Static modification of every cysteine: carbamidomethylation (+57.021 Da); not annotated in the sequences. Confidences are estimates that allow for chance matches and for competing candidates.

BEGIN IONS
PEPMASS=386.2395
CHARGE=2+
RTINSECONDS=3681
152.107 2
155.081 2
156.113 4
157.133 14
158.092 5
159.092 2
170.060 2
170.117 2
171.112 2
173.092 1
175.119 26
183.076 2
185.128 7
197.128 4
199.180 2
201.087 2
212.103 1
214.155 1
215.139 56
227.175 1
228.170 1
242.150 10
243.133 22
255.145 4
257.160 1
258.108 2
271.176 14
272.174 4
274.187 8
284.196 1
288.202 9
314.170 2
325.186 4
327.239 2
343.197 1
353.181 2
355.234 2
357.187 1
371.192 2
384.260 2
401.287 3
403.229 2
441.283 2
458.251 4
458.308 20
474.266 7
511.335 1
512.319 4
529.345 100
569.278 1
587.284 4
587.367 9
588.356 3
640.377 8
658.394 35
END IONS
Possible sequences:
1. LEAGILR | secure, 99%
PTMs: none; Precursor mass error: -0.8 ppm; Matched intensity: 70%; Bonds covered: 5 of 6; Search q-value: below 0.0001; Species: Ruegeria pomeroyi
Ions assigned:
y5	529.345
a2	215.139
y1	175.119
b2	243.133
y4	458.308
y2-NH3	271.176
internal AGI	242.150
y2	288.202
y6-H2O	640.377
y1-NH3	158.092
y5-NH3	512.319
y3	401.287
internal EAG	258.108
internal EA-H2O	183.076
b3	314.170
internal AGIL	355.234
y4-NH3	441.283
internal EA	201.087
b4-H2O	353.181
internal IL-CO	199.180
b4	371.192
internal GI	171.112
y3-NH3	384.260
a4	343.197
internal EA-CO	173.092
internal IL	227.175
internal GIL	284.196

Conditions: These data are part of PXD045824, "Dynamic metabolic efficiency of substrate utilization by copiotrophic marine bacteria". Species in the dataset: Alteromonas macleodii and Ruegeria pomeroyi DSS-3. Experimental condition: strain: DSS-3; material: cells; medium: acetate. Protease for the digest: trypsin. MS instrument: Orbitrap Fusion.